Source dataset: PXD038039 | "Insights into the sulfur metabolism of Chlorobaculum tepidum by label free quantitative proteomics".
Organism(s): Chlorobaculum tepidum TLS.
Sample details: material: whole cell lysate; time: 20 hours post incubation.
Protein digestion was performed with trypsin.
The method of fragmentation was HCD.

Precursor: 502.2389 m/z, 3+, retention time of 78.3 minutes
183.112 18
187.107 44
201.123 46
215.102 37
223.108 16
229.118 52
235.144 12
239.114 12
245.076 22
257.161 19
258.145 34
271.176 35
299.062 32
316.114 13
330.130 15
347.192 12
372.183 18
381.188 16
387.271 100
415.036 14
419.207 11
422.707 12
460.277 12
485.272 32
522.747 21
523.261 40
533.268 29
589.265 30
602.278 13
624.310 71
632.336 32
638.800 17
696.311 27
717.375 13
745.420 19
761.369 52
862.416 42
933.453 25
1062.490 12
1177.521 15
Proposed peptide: IDVDEATHTGSFGR [99%]
Modified residues: none
Formula: C63H97N19O24
Theoretical neutral mass: 1503.6954 Da
Error: -0.3 ppm
Matched intensity: 59%
Backbone bonds with an ion: 9 of 13
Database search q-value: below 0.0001
Protein match: DNA-directed RNA polymerase subunit alpha (rpoA, Q8KAJ8)
Measured neutral mass: 1503.695 Da
Residues whose order the peaks leave open: G10-R14
Annotated peaks:
523.261 y5
624.310 y6
761.369 y7
381.188 y7++
862.416 y8
933.453 y9
1062.490 y10
1177.521 y11
589.265 y11++
638.800 y12++
696.311 y13++
229.118 b2
372.183 y7-H2O++
422.707 y8-H2O++
522.747 y10-H2O++
201.123 a2
187.107 internal DV-CO
215.102 internal DV
239.114 internal TH
245.076 internal DE
316.114 internal DEA
330.130 internal DVD